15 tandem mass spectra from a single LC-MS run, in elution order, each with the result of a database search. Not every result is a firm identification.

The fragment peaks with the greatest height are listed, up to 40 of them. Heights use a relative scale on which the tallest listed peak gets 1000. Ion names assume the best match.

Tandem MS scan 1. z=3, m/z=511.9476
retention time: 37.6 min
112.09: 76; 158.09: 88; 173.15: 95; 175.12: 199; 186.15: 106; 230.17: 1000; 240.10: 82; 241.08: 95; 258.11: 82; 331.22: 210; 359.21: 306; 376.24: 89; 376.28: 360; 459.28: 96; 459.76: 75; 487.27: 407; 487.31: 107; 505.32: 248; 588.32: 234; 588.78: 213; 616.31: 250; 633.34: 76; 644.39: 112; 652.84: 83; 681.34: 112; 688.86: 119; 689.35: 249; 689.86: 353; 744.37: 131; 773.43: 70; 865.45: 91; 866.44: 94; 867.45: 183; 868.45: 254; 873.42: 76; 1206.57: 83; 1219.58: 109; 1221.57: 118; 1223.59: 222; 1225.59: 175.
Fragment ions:
376.28 y1
505.32 y2
331.22 y3(2+)
459.76 y5(2+)
588.32 y7(2+)
359.21 b1
487.27 b2
616.31 b3
744.37 b4
873.42 b5
487.31 y2-18
644.39 y3-17
773.43 y4-17
459.28 a2
112.09 R-17 immonium
230.17 intact tag
Rank 1: [TMT6plex]-EQEQEREK[TMT6plex]
How sure: secure
Backbone bonds with an ion: 7 of 7
Residues whose order the peaks leave open: none

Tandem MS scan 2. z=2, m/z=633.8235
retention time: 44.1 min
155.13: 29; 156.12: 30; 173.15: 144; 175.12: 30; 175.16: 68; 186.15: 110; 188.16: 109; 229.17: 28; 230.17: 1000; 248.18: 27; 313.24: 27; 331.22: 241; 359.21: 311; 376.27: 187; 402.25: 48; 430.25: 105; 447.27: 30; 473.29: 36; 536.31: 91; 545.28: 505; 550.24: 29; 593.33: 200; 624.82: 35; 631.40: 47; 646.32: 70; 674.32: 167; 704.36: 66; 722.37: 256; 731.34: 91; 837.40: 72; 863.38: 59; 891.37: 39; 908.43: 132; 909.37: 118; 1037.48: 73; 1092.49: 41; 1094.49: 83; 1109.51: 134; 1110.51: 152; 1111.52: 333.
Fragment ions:
376.27 y1
536.31 y2
593.33 y3
722.37 y4
837.40 y5
908.43 y6
359.21 b1
430.25 b2
545.28 b3
674.32 b4
731.34 b5
891.37 b6
704.36 y4-18
331.22 a1
402.25 a2
646.32 a4
863.38 a6
624.82 parent-18(2+)
230.17 intact tag
Rank 1: [TMT6plex]-EADEGC[Carbamidomethyl]K[TMT6plex]
How sure: secure
Backbone bonds with an ion: 6 of 6
Residues whose order the peaks leave open: none

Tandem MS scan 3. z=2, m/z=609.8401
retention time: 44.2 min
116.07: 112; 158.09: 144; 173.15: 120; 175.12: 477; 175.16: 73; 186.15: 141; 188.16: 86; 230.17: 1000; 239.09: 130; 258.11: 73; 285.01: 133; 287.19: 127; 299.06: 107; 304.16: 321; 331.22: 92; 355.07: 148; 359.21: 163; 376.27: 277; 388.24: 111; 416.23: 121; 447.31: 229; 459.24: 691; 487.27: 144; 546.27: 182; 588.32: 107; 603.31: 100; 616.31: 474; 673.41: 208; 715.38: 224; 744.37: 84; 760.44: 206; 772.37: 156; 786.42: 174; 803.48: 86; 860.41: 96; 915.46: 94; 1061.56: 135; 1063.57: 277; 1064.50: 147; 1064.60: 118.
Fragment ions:
376.27 y1
447.31 y2
673.41 y4
760.44 y5
287.19 b1
459.24 b3
546.27 b4
772.37 b6
915.46 y7-17
744.37 a6
230.17 intact tag
Rank 1: [TMT6plex]-GGDSPEAK[TMT6plex]
How sure: secure
Backbone bonds with an ion: 5 of 7
Residues whose order the peaks leave open: G2-D3, P5-E6

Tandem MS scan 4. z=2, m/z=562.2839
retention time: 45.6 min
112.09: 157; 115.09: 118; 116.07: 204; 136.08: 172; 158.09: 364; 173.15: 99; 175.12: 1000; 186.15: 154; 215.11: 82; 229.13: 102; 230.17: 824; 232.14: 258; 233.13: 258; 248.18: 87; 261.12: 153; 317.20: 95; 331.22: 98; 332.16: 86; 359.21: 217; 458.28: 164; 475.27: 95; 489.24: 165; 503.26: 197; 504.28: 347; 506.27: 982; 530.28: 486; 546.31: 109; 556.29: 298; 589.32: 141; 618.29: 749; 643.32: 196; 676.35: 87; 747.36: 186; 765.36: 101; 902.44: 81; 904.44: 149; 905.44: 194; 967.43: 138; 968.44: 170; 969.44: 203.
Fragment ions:
175.12 y1
232.14 y2
765.36 y7
359.21 b1
458.28 b2
589.32 b3
676.35 b4
158.09 y1-17
215.11 y2-17
331.22 a1
112.09 R-17 immonium
230.17 intact tag
Rank 1: [TMT6plex]-EVMSSEGR
How sure: secure
Backbone bonds with an ion: 6 of 7
Residues whose order the peaks leave open: S5-E6

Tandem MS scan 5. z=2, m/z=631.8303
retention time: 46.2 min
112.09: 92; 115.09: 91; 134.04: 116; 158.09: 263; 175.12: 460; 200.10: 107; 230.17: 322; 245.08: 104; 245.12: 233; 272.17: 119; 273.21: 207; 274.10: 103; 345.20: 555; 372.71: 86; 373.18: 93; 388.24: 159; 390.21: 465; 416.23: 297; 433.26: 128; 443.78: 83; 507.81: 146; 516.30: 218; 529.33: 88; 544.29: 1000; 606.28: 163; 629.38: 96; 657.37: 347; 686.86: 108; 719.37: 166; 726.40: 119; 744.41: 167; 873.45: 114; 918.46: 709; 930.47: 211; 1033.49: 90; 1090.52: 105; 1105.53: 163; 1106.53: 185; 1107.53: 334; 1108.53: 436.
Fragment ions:
175.12 y1
390.21 y4
606.28 y6
719.37 y7
918.46 y9
345.20 b1
416.23 b2
544.29 b3
657.37 b4
744.41 b5
873.45 b6
930.47 b7
158.09 y1-17
245.12 y2-17
373.18 y4-17
726.40 b5-18
388.24 a2
516.30 a3
629.38 a4
200.10 AQ internal
274.10 SEG internal
112.09 R-17 immonium
230.17 intact tag
Rank 1: [TMT6plex]-DAQISEGASR
How sure: secure
Backbone bonds with an ion: 8 of 9
Residues whose order the peaks leave open: A8-S9

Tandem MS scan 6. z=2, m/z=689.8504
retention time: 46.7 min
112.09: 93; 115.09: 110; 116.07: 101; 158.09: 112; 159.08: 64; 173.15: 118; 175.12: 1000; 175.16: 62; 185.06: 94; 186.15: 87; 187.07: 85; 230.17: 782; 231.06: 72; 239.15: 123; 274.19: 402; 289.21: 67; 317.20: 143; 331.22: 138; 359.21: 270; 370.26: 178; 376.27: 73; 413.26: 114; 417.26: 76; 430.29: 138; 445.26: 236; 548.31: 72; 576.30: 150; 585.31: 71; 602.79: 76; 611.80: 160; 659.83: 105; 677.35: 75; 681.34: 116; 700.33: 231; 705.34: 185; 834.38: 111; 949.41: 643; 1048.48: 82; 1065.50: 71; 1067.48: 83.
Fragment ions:
175.12 y1
331.22 y2
430.29 y3
317.20 b1
445.26 b2
576.30 b3
705.34 b4
834.38 b5
949.41 b6
1048.48 b7
602.79 b8(2+)
158.09 y1-17
413.26 y3-17
289.21 a1
417.26 a2
548.31 a3
677.35 a4
681.34 parent-17(2+)
112.09 R-17 immonium
230.17 intact tag
Rank 1: [TMT6plex]-SQMEEDVRR
How sure: secure
Backbone bonds with an ion: 8 of 8
Residues whose order the peaks leave open: none

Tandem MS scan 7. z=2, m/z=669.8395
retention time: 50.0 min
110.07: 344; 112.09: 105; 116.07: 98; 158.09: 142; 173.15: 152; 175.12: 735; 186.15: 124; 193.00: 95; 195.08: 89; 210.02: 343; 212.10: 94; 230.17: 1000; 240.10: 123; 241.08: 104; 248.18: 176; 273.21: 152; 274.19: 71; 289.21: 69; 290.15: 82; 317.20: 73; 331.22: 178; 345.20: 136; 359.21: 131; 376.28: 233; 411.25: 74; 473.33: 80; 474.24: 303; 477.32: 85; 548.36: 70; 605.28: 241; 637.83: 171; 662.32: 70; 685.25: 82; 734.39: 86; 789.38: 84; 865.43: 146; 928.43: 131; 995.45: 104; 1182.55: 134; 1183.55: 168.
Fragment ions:
175.12 y1
274.19 y2
411.25 y3
734.39 y6
865.43 y7
359.21 b1
474.24 b2
605.28 b3
928.43 b6
158.09 y1-17
331.22 a1
110.07 H immonium
112.09 R-17 immonium
230.17 intact tag
Rank 1: [TMT6plex]-EDMPPEHVR
How sure: secure
Backbone bonds with an ion: 6 of 8
Residues whose order the peaks leave open: P4-E6

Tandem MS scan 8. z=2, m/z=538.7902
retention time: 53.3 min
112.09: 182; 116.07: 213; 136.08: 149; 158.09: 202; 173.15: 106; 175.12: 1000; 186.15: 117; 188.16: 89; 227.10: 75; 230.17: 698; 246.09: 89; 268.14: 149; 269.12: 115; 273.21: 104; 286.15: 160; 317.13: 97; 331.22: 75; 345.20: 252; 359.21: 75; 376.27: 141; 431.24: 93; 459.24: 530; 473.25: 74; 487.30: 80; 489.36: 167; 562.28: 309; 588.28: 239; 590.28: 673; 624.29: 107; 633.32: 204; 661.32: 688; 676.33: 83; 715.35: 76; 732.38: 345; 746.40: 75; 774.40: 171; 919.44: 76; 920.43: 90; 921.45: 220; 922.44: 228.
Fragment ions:
175.12 y1
487.30 y4
732.38 y6
345.20 b1
459.24 b2
590.28 b3
661.32 b4
774.40 b5
158.09 y1-17
286.15 y2-17
715.35 y6-17
431.24 a2
562.28 a3
633.32 a4
746.40 a5
246.09 NM internal
317.13 NMA internal
112.09 R-17 immonium
230.17 intact tag
Rank 1: [TMT6plex]-DNMALQR
How sure: secure
Backbone bonds with an ion: 6 of 6
Residues whose order the peaks leave open: none

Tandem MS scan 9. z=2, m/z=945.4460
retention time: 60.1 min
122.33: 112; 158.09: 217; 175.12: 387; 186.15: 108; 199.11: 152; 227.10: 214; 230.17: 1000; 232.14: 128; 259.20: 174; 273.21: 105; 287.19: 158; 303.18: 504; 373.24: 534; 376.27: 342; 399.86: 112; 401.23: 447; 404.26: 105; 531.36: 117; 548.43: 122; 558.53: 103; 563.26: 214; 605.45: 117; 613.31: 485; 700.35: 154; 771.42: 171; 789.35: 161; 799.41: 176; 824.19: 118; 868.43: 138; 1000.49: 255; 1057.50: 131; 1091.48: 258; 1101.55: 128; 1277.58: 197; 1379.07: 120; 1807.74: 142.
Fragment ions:
175.12 y1
303.18 y2
563.26 y4
789.35 y6
1091.48 y9
1277.58 y11
287.19 b1
401.23 b2
613.31 b4
700.35 b5
799.41 b6
1000.49 b8
158.09 y1-17
868.43 b7-18
259.20 a1
373.24 a2
199.11 TP internal
227.10 PE internal
230.17 intact tag
Rank 1: [TMT6plex]-GNPDSVSNTPEMEQR
How sure: secure
Backbone bonds with an ion: 10 of 14
Residues whose order the peaks leave open: P3-D4, S7-N8, P10-E11, M12-E13

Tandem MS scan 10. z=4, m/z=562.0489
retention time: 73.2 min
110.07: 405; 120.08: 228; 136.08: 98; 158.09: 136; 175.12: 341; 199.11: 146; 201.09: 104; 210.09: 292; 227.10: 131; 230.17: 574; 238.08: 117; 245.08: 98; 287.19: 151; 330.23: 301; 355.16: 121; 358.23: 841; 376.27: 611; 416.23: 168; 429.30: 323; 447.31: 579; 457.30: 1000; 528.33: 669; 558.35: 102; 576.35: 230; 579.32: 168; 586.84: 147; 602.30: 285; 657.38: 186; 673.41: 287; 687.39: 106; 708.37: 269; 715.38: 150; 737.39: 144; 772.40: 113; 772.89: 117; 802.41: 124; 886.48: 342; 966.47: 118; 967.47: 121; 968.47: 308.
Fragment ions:
376.27 y1
447.31 y2
576.35 y3
673.41 y4
586.84 y8(2+)
737.39 y11(2+)
287.19 b1
358.23 b2
457.30 b3
528.33 b4
657.38 b5
772.40 b6
558.35 y3-18
886.48 y6-17
330.23 a2
429.30 a3
199.11 EP-28 internal
201.09 AE internal
227.10 EP internal
245.08 ED internal
230.17 intact tag
Rank 1: [TMT6plex]-GAVAEDGDELRTEPEAK[TMT6plex]
How sure: secure
Backbone bonds with an ion: 11 of 16
Residues whose order the peaks leave open: G7-E9, L10-E13

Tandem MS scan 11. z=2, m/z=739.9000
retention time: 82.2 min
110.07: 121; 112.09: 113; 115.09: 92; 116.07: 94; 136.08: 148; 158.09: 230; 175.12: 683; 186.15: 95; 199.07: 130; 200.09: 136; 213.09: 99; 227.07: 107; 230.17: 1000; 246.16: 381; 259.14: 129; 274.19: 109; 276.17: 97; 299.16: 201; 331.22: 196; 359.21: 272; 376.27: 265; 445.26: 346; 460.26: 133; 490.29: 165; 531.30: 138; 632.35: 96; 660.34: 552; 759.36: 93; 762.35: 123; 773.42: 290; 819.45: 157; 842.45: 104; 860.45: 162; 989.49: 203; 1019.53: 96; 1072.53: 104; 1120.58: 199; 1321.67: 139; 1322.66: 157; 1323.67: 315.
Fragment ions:
175.12 y1
276.17 y2
490.29 y4
819.45 y7
1019.53 y9
1120.58 y10
359.21 b1
460.26 b2
531.30 b3
660.34 b4
773.42 b5
860.45 b6
989.49 b7
158.09 y1-17
259.14 y2-17
842.45 b6-18
1072.53 b8-18
331.22 a1
632.35 a4
112.09 R-17 immonium
230.17 intact tag
Rank 1: [TMT6plex]-ETAELSETLTR
How sure: secure
Backbone bonds with an ion: 9 of 10
Residues whose order the peaks leave open: T8-L9

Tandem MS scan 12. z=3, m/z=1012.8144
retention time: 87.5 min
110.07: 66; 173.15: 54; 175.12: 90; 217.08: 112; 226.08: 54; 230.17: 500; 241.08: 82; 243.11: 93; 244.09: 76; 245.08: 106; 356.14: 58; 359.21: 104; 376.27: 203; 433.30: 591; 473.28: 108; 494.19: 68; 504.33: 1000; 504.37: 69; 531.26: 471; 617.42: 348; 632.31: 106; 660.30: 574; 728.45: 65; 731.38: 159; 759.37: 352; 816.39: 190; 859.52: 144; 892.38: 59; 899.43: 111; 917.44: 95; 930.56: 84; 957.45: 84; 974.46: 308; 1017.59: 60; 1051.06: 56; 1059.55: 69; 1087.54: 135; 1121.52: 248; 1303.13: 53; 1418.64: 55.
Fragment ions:
376.27 y1
433.30 y2
504.33 y3
617.42 y4
859.52 y6
930.56 y7
1017.59 y8
359.21 b1
531.26 b3
660.30 b4
759.37 b5
816.39 b6
917.44 b7
974.46 b8
1087.54 b9
1418.64 b12
728.45 y5-17
899.43 b7-18
632.31 a4
731.38 a5
1059.55 a9
217.08 TD internal
226.08 NE-18 internal
243.11 NQ internal
244.09 NE internal
245.08 DE internal
230.17 intact tag
Rank 1: [TMT6plex]-EGDEVGTGITDDNEDENSANQIAGK[TMT6plex]
How sure: secure
Backbone bonds with an ion: 16 of 24
Residues whose order the peaks leave open: G2-D3, T10-D12, N13-N17, N20-Q21

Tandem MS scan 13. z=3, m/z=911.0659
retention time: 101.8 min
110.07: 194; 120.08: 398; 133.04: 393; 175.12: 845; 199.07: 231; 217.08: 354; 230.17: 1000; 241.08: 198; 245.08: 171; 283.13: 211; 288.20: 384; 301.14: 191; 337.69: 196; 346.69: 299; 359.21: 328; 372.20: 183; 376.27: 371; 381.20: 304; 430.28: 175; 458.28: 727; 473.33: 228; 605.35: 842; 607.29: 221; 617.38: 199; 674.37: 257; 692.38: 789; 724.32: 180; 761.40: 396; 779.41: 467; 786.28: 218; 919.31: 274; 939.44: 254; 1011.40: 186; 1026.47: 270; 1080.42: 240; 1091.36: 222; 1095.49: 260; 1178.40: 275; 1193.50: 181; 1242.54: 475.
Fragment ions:
175.12 y1
724.32 y5
1011.40 y8
1178.40 y9
359.21 b1
458.28 b2
605.35 b3
692.38 b4
779.41 b5
939.44 b6
1026.47 b7
1242.54 b9
1080.42 y9-98
1193.50 y10-98
674.37 b4-18
761.40 b5-18
1095.49 b8-18
430.28 a2
199.07 SE-18 internal
217.08 SE internal
245.08 DE internal
120.08 F immonium
133.04 C(cam) immonium
230.17 intact tag
Rank 1: [TMT6plex]-EVFSSC[Carbamidomethyl]SSEVVLS[Phospho]GDDEEYQR
How sure: probable
Backbone bonds with an ion: 12 of 20
Residues whose order the peaks leave open: S8-E9, V10-L12, G14-D16, E17-Q20

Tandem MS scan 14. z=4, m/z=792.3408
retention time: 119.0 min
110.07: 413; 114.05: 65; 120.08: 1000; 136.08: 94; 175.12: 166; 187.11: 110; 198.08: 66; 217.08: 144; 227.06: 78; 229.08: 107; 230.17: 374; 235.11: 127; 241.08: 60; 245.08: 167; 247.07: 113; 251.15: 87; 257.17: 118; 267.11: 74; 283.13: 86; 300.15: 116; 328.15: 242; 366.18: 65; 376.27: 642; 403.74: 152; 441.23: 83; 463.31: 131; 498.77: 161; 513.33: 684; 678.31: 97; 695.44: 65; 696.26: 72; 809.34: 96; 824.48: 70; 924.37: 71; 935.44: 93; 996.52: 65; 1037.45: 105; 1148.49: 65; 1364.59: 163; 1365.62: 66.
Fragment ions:
376.27 y1
513.33 y2
257.17 y2(2+)
114.05 b1
229.08 b2
328.15 b3
441.23 b4
935.44 b8
1364.59 b13
695.44 y4-98
824.48 y5-98
996.52 y7-98
498.77 y7-98(2+)
678.31 y10-98(2+)
300.15 a3
217.08 ED-28 internal
227.06 ED-18 internal
245.08 ED internal
247.07 MD internal
251.15 LH internal
267.11 HE internal
366.18 DLH internal
110.07 H immonium
120.08 F immonium
230.17 intact tag
Rank 1: [Acetyl]-ADVLDLHEAGGEDFAMDEDGDES[Phospho]IHK[TMT6plex]
How sure: probable
Backbone bonds with an ion: 8 of 25
Residues whose order the peaks leave open: D5-E8, A9-D13, F14-I24

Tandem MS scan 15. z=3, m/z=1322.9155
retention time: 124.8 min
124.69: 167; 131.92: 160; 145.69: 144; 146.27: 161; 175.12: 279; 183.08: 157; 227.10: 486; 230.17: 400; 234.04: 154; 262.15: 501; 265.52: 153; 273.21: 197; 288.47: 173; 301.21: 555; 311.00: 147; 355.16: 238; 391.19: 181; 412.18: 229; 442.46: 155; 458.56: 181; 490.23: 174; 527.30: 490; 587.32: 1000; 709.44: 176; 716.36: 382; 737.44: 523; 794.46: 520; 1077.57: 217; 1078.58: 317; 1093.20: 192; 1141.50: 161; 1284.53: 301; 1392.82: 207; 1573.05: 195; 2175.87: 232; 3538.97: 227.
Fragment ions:
175.12 y1
262.15 y2
391.19 y3
587.32 y5
716.36 y6
301.21 b1
527.30 b3
737.44 b5
794.46 b6
1077.57 b9
273.21 a1
709.44 a5
227.10 PE internal
355.16 PEQ internal
412.18 PADQ internal
230.17 intact tag
Rank 1: [TMT6plex]-APEPLGPADQS[Phospho]ELGPEQLEAEVGESS[Phospho]DEEPVESR
How sure: uncertain
Not ruled out: [TMT6plex]-APEPLGPADQS[Phospho]ELGPEQLEAEVGES[Phospho]SDEEPVESR, outside chance; [TMT6plex]-APEPLGPADQSELGPEQLEAEVGES[Phospho]S[Phospho]DEEPVESR, outside chance
The fragments leave the site open.

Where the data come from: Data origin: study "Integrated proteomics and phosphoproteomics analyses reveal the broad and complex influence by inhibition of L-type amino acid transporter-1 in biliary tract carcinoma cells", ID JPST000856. Species sampled: Homo sapiens. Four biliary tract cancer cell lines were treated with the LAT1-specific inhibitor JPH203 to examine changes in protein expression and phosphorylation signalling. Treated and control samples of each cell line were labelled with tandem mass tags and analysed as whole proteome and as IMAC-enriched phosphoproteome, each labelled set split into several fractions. Cleaved with trypsin. Spectrometer: Q Exactive.